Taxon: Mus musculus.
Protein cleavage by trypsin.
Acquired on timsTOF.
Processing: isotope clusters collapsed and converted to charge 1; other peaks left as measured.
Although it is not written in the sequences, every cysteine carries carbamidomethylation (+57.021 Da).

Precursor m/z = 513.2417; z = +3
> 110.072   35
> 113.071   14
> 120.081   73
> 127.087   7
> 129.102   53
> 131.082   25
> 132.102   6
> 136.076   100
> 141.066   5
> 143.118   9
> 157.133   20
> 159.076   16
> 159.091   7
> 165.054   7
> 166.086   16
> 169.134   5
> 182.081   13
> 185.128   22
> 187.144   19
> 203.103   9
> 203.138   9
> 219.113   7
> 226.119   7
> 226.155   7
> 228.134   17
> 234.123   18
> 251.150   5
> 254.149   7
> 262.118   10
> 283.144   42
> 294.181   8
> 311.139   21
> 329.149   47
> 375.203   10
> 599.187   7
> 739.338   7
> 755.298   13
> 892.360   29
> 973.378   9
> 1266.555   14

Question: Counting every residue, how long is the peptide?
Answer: Length: 13 residues.

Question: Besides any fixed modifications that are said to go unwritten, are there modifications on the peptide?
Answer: None to report.

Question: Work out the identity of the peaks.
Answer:
y1	166.086
y2	294.181
y6	755.298
y7	892.360
y10	1266.555
b2	159.076
b2-H2O	141.066
b3-H2O	254.149
a2	131.082
INF internal	375.203
immonium H	110.072
immonium F	120.081

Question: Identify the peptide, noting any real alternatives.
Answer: GTINFLHADCDKF
ID confidence: 99%

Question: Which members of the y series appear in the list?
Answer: y1, y2, y6, y7 and y10.

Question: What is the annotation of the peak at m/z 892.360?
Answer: m/z 892.360 is identified as y7, representing the last 7 residues (HADCDKF), charge 1+.